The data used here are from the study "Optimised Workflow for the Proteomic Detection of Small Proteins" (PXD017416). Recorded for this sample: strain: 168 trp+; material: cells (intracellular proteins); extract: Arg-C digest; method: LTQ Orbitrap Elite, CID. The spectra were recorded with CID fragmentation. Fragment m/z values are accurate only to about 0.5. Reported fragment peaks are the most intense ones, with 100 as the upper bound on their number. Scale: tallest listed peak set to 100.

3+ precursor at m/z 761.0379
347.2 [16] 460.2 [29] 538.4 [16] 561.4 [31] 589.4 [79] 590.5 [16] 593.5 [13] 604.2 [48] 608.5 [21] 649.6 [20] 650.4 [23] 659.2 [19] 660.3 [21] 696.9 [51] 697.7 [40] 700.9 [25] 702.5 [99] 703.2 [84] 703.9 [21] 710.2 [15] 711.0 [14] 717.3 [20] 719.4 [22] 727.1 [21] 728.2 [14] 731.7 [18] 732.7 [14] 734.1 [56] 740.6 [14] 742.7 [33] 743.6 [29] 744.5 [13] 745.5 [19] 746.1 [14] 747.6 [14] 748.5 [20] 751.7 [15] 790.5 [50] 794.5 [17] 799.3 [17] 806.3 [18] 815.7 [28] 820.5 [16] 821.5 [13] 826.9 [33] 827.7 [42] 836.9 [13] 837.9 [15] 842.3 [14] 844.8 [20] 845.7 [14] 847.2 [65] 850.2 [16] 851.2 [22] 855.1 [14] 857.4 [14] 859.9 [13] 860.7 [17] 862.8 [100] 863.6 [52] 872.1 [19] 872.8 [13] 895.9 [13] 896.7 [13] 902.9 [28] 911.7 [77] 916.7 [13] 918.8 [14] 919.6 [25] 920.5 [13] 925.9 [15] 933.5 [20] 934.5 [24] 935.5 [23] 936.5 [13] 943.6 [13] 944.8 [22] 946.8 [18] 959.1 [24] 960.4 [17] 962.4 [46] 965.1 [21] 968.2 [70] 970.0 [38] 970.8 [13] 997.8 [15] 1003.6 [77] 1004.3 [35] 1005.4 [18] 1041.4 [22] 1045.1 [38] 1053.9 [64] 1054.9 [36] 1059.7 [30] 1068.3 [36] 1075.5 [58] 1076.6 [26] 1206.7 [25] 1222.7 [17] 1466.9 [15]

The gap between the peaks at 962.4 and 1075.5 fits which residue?
The gap amounts to 113.1; the matching residue is leucine or isoleucine (L/I) at residue mass 113.1.

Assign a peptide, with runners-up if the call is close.
1. FQSQIDDQIFDELLELAEK [99%]

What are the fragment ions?
* 347.2 = y3
* 460.2 = y4
* 589.4 = y5
* 702.5 = y6
* 815.7 = y7
* 1206.7 = y10
* 719.4 = b6
* 962.4 = b8
* 1075.5 = b9
* 538.4 = b9²⁺
* 734.1 = b12²⁺
* 790.5 = b13²⁺
* 847.2 = b14²⁺
* 911.7 = b15²⁺
* 968.2 = b16²⁺
* 1068.3 = b18²⁺
* 934.5 = a8
* 604.2 = y10²⁺ or b5
* 1003.6 = y17²⁺ or b17²⁺
* 590.5 = y5 M+1
* 1076.6 = b9 M+1

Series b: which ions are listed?
b6, b8, b9, b12, b13, b14, b15, b16 and b18.

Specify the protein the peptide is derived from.
Uncharacterized protein YlxR (ylxR, P32728), residues 70 to 88.

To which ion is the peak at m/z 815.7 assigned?
It is y7 at m/z 815.7: the last 7 residues (LLELAEK), charge 1+.

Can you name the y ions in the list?
y3, y4, y5, y6, y7 and y10.